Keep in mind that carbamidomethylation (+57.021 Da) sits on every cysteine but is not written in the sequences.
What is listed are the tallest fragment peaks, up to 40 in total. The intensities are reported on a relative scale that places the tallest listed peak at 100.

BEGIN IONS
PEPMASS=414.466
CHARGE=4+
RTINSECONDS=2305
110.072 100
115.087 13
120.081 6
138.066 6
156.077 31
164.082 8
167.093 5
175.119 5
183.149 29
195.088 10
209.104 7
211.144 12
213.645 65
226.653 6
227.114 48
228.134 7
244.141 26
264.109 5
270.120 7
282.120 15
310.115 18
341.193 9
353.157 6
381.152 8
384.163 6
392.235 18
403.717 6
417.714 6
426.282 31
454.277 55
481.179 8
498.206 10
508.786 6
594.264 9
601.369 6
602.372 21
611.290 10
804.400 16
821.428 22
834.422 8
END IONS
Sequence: SRPLAN[Deamidated]GHPILNNNH (very strong, 99%)
PTMs: deamidation on N6 | Species: Homo sapiens | Precursor neutral mass: 1653.835 Da
Peak assignments:
156.077,y1
270.120,y2
384.163,y3
498.206,y4
611.290,y5
821.428,y7
244.141,b2
341.193,b3
454.277,b4
834.422,b8
417.714,b8(2+)
138.066,y1-H2O
481.179,y4-NH3
594.264,y5-NH3
804.400,y7-NH3
227.114,b2-NH3
426.282,a4
167.093,GH-CO internal
183.149,PL-CO internal
195.088,GH internal
211.144,PL internal
228.134,LN internal
310.115,N[Deamidated]GH internal
381.152,AN[Deamidated]GH internal
110.072,immonium H

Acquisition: Biological source: Homo sapiens. The sample: material: T lymphocyte nuclei; extract: TiO2 phosphopeptide enrichment; silac mix: resting vs IL-2 stimulated 5 min. MS2 fragmentation method: HCD.